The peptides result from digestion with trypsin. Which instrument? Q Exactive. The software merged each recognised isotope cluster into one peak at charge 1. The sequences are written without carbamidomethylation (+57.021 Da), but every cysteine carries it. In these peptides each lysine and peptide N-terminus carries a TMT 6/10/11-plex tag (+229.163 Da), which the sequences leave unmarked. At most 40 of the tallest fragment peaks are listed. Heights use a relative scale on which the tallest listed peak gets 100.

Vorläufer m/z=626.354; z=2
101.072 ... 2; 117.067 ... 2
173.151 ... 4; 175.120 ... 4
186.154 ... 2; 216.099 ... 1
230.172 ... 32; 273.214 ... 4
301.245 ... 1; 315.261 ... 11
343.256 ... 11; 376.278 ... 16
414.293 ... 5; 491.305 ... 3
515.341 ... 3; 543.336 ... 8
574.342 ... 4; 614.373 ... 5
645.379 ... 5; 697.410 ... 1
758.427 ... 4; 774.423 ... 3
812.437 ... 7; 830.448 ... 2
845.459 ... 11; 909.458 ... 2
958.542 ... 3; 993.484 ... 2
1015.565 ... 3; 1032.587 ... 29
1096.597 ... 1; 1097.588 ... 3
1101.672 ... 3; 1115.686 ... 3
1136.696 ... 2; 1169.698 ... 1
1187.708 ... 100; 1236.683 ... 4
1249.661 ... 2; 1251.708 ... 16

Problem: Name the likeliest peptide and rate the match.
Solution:
- IAEAM(+15.99)DK: 0.99

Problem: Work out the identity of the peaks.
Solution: 230.17 = cleaved tag | 315.26 = a1 | 343.26 = b1 | 376.28 = y1 | 414.29 = b2 | 491.31 = y2 | 515.34 = a3 | 543.34 = b3 | 574.34 = y3-CH4SO | 614.37 = b4 | 645.38 = y4-CH4SO | 697.41 = b5-CH4SO | 774.42 = y5-CH4SO | 812.44 = b6-CH4SO | 845.46 = y6-CH4SO | 909.46 = y6 | 1251.71 = prec

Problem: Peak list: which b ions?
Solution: b1, b2, b3 and b4.